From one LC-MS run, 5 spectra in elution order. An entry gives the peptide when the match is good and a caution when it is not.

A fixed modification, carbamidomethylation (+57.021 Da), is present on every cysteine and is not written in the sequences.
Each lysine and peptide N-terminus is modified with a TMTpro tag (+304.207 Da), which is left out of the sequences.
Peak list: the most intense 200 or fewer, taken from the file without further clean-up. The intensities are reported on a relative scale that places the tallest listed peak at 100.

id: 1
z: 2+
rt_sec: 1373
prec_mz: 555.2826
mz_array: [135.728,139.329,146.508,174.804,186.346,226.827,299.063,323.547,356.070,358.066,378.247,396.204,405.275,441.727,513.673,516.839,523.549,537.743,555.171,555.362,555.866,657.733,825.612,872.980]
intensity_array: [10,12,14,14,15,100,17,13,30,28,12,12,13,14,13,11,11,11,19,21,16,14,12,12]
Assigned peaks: -
Proposed sequence: no confident match

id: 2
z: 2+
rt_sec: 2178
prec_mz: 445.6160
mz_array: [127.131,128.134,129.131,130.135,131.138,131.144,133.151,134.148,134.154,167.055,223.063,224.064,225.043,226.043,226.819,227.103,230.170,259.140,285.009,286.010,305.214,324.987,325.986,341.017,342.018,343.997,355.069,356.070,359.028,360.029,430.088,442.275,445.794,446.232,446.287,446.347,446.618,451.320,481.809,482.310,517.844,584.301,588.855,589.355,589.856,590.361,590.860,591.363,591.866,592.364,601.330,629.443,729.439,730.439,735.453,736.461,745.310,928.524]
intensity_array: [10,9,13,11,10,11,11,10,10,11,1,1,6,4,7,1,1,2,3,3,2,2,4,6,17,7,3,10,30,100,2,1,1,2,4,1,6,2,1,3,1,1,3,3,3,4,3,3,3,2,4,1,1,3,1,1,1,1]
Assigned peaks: -
Proposed sequence: unassigned

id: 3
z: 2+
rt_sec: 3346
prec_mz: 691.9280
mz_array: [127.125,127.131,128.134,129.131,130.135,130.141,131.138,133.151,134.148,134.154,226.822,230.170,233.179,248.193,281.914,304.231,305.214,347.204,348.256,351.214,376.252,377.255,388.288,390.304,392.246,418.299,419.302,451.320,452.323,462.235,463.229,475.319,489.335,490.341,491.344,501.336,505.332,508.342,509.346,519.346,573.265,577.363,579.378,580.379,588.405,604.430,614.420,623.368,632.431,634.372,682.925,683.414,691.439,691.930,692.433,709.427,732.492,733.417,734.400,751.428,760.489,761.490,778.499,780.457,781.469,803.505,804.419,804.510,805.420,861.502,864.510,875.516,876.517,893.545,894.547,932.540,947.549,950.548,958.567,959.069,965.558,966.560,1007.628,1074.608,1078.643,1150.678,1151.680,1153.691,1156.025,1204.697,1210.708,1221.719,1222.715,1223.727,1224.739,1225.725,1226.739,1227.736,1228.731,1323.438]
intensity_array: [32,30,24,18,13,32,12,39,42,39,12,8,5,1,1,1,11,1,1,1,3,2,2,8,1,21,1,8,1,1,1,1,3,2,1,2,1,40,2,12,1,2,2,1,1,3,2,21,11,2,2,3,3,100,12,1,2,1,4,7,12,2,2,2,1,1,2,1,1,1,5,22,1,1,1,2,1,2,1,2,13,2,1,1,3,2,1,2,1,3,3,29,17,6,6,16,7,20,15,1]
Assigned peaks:
451.320: y1
751.428: y4
864.510: y5
965.558: y6
418.299: b1
519.346: b2
632.431: b3
932.540: b6
733.417: y4-H2O
734.400: y4-NH3
947.549: y6-H2O
501.336: b2-H2O
614.420: b3-H2O
390.304: a1
604.430: a3
682.925: parent-H2O^2+
683.414: parent-NH3^2+
691.930: parent^2+
305.214: intact tag
127.125: reporter ion
127.131: reporter ion
128.134: reporter ion
129.131: reporter ion
130.135: reporter ion
130.141: reporter ion
131.138: reporter ion
133.151: reporter ion
134.148: reporter ion
134.154: reporter ion
419.302: b1 M+1
452.323: y1 M+1
692.433: parent^2+ M+1
966.560: y6 M+1
Proposed sequence: ITINGEK
Confidence in the match: 55%
Runners-up: ITLNGEK - 10%
Mass alone cannot separate the I and L versions.

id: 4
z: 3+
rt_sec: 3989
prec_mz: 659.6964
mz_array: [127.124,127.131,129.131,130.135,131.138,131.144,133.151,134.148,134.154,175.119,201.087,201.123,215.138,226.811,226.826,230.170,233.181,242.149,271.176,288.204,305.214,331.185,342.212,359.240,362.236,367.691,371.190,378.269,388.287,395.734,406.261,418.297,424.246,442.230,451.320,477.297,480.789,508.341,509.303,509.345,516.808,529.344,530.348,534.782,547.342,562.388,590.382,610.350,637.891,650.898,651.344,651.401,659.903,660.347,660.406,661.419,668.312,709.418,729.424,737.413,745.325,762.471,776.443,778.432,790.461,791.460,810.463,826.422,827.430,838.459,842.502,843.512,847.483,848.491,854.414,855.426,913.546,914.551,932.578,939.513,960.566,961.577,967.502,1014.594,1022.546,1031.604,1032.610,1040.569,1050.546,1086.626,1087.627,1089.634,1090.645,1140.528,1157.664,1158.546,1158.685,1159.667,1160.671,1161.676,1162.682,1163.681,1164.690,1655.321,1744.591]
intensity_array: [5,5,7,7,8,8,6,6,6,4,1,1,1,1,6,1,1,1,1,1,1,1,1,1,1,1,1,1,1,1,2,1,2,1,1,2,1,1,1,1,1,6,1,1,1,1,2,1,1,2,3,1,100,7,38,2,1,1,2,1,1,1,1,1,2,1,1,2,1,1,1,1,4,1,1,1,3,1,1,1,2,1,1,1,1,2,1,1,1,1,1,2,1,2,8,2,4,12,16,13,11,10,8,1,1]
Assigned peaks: -
Proposed sequence: unidentified

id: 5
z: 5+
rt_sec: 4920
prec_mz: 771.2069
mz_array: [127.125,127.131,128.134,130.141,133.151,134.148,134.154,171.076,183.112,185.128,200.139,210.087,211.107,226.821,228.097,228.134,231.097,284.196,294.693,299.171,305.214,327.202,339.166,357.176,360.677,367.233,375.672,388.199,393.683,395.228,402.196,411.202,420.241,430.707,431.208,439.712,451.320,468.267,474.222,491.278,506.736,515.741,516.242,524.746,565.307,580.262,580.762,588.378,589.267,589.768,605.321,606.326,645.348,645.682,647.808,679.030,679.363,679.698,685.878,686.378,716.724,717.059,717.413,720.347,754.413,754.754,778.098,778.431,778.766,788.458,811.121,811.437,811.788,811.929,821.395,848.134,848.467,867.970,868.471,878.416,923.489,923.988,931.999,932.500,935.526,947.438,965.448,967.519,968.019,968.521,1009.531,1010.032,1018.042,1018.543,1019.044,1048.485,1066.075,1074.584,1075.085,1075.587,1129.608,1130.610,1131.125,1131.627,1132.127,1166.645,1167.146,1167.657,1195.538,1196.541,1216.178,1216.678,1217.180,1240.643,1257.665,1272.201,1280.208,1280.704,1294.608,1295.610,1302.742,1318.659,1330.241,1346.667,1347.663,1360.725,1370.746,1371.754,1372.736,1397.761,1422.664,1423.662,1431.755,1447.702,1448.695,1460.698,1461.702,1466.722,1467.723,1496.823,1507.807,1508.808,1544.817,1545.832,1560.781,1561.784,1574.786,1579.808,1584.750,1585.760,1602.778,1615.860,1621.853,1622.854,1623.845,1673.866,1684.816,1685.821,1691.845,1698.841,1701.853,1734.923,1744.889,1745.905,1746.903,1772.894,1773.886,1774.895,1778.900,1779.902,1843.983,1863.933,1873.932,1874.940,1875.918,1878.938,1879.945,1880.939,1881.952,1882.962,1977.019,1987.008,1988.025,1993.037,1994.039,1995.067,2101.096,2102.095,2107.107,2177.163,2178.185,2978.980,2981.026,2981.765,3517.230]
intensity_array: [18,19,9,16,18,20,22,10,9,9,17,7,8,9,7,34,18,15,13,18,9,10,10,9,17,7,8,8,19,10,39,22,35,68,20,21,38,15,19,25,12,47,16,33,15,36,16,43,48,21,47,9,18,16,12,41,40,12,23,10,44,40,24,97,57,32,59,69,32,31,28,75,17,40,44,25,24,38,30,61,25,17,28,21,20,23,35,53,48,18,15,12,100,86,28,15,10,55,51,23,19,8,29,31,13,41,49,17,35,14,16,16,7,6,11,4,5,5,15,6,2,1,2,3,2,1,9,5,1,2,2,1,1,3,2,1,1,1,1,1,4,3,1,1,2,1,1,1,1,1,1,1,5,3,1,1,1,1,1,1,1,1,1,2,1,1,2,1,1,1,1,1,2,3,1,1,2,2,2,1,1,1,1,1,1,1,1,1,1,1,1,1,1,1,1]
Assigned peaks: -
Proposed sequence: not identified

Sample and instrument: The sample was taken from Bdellovibrio bacteriovorus HD100. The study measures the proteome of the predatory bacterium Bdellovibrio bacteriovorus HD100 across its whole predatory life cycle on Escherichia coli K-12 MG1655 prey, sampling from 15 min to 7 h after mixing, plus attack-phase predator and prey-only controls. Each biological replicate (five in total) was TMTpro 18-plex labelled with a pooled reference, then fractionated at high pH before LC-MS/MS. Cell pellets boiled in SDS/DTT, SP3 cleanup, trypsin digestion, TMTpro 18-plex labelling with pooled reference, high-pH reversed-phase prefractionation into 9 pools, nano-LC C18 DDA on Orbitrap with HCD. Sample conditions: strain: HD100 and K-12 MG1655; material: cell pellet; genotype: wild type; medium: Ca/HEPES buffer. Digested with trypsin. Instrument of acquisition: Orbitrap Fusion Lumos.